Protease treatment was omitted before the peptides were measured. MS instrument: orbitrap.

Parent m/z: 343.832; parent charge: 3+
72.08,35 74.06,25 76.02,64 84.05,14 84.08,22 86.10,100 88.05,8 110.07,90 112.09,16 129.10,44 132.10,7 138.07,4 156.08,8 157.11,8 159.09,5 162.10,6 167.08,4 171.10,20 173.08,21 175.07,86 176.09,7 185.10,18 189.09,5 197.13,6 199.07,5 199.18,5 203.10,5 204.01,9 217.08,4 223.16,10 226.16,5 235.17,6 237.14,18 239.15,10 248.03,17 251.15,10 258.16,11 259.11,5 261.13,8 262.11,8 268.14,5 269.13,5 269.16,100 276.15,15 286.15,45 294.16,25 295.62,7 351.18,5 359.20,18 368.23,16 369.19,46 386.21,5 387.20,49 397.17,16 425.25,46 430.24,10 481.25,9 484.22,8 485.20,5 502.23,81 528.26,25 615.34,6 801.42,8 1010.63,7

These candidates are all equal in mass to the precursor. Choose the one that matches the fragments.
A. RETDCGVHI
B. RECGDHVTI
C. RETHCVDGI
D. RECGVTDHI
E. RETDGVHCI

Choice A, RETDCGVHI.

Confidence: firm
Peak annotations:
| m/z | ion |
|---|---|
| 72.08 | imm V |
| 74.06 | imm T |
| 84.05 | imm E-H2O |
| 86.10 | imm L/I |
| 110.07 | imm H |
| 112.09 | imm R-NH3 |
| 132.10 | y1 |
| 185.10 | b3-H2O++ |
| 189.09 | TD-CO internal |
| 199.07 | TD-H2O internal |
| 217.08 | TD internal |
| 237.14 | VH internal |
| 251.15 | y2-H2O |
| 258.16 | a2 |
| 268.14 | b2-H2O |
| 269.16 | y2 |
| 286.15 | b2 |
| 294.16 | GVH internal |
| 359.20 | a3 |
| 368.23 | y3 |
| 369.19 | b3-H2O |
| 387.20 | b3 |
| 397.17 | CGVH internal |
| 425.25 | y4 |
| 484.22 | b4-H2O |
| 485.20 | b4-NH3 |
| 502.23 | b4 |
| 528.26 | y5 |